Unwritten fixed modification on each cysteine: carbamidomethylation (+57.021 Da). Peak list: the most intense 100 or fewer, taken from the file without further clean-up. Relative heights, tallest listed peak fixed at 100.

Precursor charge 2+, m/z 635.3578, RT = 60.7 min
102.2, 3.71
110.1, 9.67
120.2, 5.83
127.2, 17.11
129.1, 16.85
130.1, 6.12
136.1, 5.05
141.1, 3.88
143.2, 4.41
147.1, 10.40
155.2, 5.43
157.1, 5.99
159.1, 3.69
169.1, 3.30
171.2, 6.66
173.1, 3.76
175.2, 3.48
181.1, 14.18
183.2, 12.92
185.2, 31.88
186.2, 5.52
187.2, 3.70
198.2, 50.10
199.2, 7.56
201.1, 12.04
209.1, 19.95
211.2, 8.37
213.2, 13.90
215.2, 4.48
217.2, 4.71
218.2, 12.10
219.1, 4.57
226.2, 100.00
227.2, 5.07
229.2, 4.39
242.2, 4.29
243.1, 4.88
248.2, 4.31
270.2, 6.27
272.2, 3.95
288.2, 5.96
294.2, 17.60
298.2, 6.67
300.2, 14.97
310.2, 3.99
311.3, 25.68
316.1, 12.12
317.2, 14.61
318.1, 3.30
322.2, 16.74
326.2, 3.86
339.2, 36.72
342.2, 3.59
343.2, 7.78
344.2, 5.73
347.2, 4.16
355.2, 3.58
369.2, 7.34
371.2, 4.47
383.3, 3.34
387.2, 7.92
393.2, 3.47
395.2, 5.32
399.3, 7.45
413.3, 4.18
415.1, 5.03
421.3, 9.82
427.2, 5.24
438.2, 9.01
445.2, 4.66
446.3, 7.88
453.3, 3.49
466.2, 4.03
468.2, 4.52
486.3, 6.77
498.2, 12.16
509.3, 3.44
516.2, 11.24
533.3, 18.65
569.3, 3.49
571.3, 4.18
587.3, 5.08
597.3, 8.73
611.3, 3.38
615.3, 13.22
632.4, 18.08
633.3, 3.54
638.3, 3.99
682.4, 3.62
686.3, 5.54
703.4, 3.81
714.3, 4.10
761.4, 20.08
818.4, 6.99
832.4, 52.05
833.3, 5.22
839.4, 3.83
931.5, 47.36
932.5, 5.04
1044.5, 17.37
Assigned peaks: 147.1: y1, 218.2: y2, 317.2: y3, 446.3: y4, 533.3: y5, 632.4: y6, 761.4: y7, 832.4: y8, 931.5: y9, 1044.5: y10, 155.2: b1, 226.2: b2, 339.2: b3, 438.2: b4, 509.3: b5, 638.3: b6, 129.1: y1-H2O, 201.1: y2-NH3, 300.2: y3-NH3, 516.2: y5-NH3, 615.3: y6-NH3, 209.1: b2-NH3, 322.2: b3-NH3, 421.3: b4-NH3, 127.2: a1, 198.2: a2, 311.3: a3, 633.3: y6 iso1, 833.3: y8 iso1, 932.5: y9 iso1
Peptide call: (+26)-QAIVAEVSEVAK, probability 90%
Modified residues: an acetaldehyde adduct on the N-terminus; Monoisotopic mass: 1268.6976 Da; Share of listed intensity explained: 58%; Bond coverage: 11 of 11; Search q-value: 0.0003; Precursor neutral mass: 1268.701 Da; Residues whose order the peaks leave open: none

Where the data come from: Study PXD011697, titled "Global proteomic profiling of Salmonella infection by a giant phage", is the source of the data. The sample comes from Salmonella phage SPN3US. Recorded for this sample: material: cells; medium: M9CA medium with glucose. Peptides were generated by digestion with trypsin. The measurements were made on Orbitrap Fusion Lumos. Fragment m/z values are accurate only to about 0.5.